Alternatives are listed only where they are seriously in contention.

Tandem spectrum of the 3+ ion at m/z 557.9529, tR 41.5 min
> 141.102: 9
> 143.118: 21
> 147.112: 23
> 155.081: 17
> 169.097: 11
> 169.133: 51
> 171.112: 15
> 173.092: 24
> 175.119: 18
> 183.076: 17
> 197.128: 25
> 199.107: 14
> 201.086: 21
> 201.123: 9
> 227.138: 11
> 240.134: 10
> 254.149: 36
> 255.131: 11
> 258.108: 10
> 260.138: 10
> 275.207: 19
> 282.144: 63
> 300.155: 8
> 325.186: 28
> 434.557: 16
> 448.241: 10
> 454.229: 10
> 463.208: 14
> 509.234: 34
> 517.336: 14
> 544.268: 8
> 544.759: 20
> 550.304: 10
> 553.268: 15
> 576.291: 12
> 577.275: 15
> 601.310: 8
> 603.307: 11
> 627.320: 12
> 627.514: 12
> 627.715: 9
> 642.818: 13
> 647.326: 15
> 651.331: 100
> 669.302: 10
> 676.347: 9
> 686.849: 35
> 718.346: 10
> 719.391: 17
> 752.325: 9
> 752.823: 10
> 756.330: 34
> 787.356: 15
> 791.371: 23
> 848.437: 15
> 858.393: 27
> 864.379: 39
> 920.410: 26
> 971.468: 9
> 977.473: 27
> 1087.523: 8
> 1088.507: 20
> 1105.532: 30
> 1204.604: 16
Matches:
* EAVAPVQEESDLEKK (99%)
Mass error: +0.3 ppm
Intensity explained: 56%
Cleavages seen: 11 of 14
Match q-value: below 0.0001
From protein: Cytoplasmic dynein 1 intermediate chain 2 (DYNC1I2, Q13409)
Residues: 42-56
Observed mass: 1670.837 Da
Residues whose order the peaks leave open: E1-A2, S10-D11, L12-E13
Annotated peaks: 141.10 internal-AP-CO | 143.12 internal-AV-CO | 147.11 y1 | 169.10 internal-AP | 169.13 internal-PV-CO | 171.11 internal-AV | 173.09 a2 | 183.08 b2-H2O | 197.13 internal-PV | 201.09 b2 | 258.11 internal-QE | 275.21 y2 | 282.14 b3-H2O | 300.16 b3 | 325.19 internal-PVQ | 454.23 internal-PVQE | 517.34 y4 | 544.27 y9-H2O(2+) | 544.76 y9-NH3(2+) | 553.27 y9(2+) | 642.82 y11-NH3(2+) | 651.33 y11(2+) | 686.85 y12(2+) | 719.39 y6 | 848.44 y7 | 977.47 y8 | 1087.52 y9-H2O | 1088.51 y9-NH3 | 1105.53 y9 | 1204.60 y10

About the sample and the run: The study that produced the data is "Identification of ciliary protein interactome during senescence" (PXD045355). The specimen is from Homo sapiens. Experimental condition: strain: RPTEC/TERT1; material: renal proximal tubular epithelial cells; genotype: APEX2 only; extract: streptavidin enrichment of biotinylated proteins. Digestion of the proteins employed trypsin. For these measurements the instrument was Q Exactive.